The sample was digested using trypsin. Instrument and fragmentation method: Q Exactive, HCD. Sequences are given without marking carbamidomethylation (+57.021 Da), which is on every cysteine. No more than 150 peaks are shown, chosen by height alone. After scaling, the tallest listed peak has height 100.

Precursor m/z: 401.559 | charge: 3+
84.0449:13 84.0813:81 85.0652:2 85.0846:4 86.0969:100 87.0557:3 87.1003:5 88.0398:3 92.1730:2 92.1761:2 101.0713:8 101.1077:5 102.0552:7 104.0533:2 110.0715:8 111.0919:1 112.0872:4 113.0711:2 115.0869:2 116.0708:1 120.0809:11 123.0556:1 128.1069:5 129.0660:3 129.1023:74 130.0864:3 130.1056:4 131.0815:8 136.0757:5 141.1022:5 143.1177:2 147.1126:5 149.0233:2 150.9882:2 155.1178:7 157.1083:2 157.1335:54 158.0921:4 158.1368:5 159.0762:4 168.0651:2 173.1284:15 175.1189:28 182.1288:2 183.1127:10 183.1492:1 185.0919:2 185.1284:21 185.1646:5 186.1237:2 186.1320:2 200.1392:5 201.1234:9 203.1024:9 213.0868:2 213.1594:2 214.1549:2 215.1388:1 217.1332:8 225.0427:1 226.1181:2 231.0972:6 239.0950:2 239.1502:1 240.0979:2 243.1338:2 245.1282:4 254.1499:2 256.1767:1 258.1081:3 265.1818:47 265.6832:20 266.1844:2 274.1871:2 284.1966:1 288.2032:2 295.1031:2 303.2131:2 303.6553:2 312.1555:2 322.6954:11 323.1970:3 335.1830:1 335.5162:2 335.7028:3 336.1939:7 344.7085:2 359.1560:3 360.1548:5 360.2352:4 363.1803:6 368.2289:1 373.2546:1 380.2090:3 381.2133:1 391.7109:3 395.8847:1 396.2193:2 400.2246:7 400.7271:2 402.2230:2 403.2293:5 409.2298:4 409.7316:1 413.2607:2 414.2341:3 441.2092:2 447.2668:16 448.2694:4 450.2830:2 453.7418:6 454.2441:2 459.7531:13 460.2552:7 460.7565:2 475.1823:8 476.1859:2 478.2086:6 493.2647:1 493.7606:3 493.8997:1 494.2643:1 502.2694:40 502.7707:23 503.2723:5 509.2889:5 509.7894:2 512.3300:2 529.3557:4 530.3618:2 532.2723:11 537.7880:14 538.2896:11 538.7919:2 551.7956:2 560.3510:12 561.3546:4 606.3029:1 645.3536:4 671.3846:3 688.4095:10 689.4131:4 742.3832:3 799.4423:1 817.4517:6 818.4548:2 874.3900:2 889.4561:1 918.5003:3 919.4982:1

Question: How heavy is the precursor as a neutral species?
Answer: By the relation M = (m/z − 1.00728) × 3, M is 1201.655 Da.

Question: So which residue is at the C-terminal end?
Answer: Arginine, R.

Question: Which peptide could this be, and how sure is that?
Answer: {"KAPFDDVRVR": 0.99}

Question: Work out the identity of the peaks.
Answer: 84.08 (imm(K-NH3)), 265.18 (y(4) 2+), 502.27 (y(8) 2+), 175.12 (y(1)), 502.77 (y(8) 2+ isotope), 265.68 (y(4) 2+ isotope), 537.79 (y(9) 2+), 120.08 (imm(F)), 538.29 (y(9) 2+ isotope), 322.70 (y(5) 2+), 183.11 (b(2)-NH3), 475.18 (int(PFDD)), 453.74 (y(7) 2+), 200.14 (b(2)), 503.27 (y(8) 2+ 2nd isotope), 360.15 (int(PFD)), 101.11 (a(1)), 529.36 (y(4)), 112.09 (imm(R-NH3)), 85.08 (imm(K-NH3) isotope), 158.09 (y(1)-NH3), 323.20 (y(5) 2+ isotope), 742.38 (y(6)-NH3), 380.21 (y(6) 2+), 88.04 (imm(D)), 493.76 (y(8)-NH3 2+), 538.79 (y(9) 2+ 2nd isotope), 274.19 (y(2)), 476.19 (int(PFDD) isotope), 454.24 (y(7) 2+ isotope), 413.26 (y(3)-NH3), 182.13 (b(2)-H2O), 266.18 (y(4) 2+ 2nd isotope), 157.11 (y(1)-H2O), 530.36 (y(4) isotope), 512.33 (y(4)-NH3), 889.46 (y(7)-NH3), 335.18 (y(8) 3+), 493.26 (y(8)-H2O 2+), 494.26 (y(8)-NH3 2+ isotope), 256.18 (y(2)-H2O), 395.88 (p-NH3 3+)
Likely co-fragmented peptide: ALVTEQLSGKR (3+, m/z 401.23): 185.13 (b(2)), 284.20 (b(3)), 303.21 (y(2)), 360.24 (y(3)), 447.27 (y(4)), 560.35 (y(5)), 688.41 (y(6)), 817.45 (y(7)), 918.50 (y(8))